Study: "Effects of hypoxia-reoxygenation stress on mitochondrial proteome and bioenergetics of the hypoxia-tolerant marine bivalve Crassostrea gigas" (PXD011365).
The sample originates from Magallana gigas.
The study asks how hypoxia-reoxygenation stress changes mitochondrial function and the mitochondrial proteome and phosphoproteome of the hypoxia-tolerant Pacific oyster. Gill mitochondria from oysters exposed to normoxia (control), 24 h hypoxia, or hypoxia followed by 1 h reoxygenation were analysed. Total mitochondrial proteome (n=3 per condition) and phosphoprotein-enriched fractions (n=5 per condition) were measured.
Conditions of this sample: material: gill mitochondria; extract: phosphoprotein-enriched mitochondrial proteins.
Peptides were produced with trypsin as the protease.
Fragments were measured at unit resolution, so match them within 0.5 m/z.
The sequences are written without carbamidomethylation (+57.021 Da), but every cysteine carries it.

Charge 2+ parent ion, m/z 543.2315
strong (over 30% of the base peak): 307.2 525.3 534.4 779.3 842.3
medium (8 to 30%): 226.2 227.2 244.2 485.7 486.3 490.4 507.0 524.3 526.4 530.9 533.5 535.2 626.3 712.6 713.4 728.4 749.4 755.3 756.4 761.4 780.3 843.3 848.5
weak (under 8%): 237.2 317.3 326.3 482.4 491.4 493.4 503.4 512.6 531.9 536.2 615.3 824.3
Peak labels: b_2-H2O at 226.2, b_2 at 244.2, y_2 at 307.2, y_8++ at 485.7, precursor-H2O++ at 534.4, y_5 at 626.3, y_6 at 755.3, b_7-H2O at 761.4, b_7 at 779.3, b_7 isotope at 780.3, y_7-H2O at 824.3, y_7 at 842.3, y_7 isotope at 843.3
Top candidate: DKSEGFDCK (confidence 99%)
Mods: only the fixed ones
Calculated mass: 1084.4495 Da
Mass error: -1.0 ppm
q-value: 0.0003
Measured neutral mass: 1084.448 Da
Residues the ladder does not order: G5-D7, C8-K9